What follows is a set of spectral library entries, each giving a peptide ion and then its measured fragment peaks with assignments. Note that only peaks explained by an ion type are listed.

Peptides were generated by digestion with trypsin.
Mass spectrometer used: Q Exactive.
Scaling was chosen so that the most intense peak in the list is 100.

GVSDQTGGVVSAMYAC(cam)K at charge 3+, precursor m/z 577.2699
(101.070, 10) immonium Q
(104.054, 24) immonium M
(129.103, 100) a2+
(130.087, 9) y1-NH3+
(133.044, 12) immonium C(cam)
(136.076, 28) immonium Y
(147.113, 18) y1+
(157.098, 29) b2+
(159.077, 9) int. TG
(159.113, 4) int. VS-CO
(169.097, 8) int. VS-H2O
(175.073, 4) int. SD-CO
(187.109, 6) int. VS
(203.066, 9) int. SD
(207.113, 10) int. YA-CO
(212.104, 4) int. QT-H2O
(216.098, 7) int. TGG
(230.114, 3) int. QT
(232.076, 8) int. AC(cam)
(235.108, 6) int. YA
(244.092, 4) int. DQ
(267.117, 10) int. MY-CO
(289.133, 9) y2-H2O+
(290.117, 21) y2-NH3+
(295.112, 7) int. MY
(307.145, 64) y2+
(315.166, 4) int. TGGV
(331.125, 6) int. SDQ
(366.149, 12) int. AMY
(378.182, 43) y3+
(395.139, 7) int. YAC(cam)
(432.173, 3) int. SDQT
(453.181, 4) int. SAMY
(541.245, 44) y4+
(627.275, 5) b7-H2O+
(672.285, 28) y5+
(684.295, 11) b8-H2O+
(702.308, 7) b8+
(743.323, 18) y6+
(783.363, 8) b9-H2O+
(801.371, 5) b9+
(830.356, 40) y7+
(929.418, 8) y8+
Est. probability: 99%

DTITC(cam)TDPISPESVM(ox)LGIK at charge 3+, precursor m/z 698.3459
(102.055, 10) immonium E
(129.103, 42) y1-H2O+
(130.086, 36) y1-NH3+
(147.113, 55) y1+
(189.087, 15) a2+
(199.071, 10) b2-H2O+
(217.082, 39) b2+
(298.176, 30) int. PIS
(300.192, 54) y3-NH3+
(312.155, 27) b3-H2O+
(314.134, 14) int. TDP
(317.220, 12) y3+
(377.114, 18) int. C(cam)TD
(413.201, 17) b4-H2O+
(430.299, 12) y4+
(431.215, 17) b4+
(478.157, 25) int. TC(cam)TD
(513.337, 13) y5-CH4SO+
(577.335, 16) y5+
(612.410, 10) y6-CH4SO+
(763.441, 42) y7+
(892.476, 12) y8+
(925.526, 37) y9-CH4SO+
(989.529, 100) y9+
(1012.563, 12) y10-CH4SO+
(1076.561, 46) y10+
Est. probability: 99%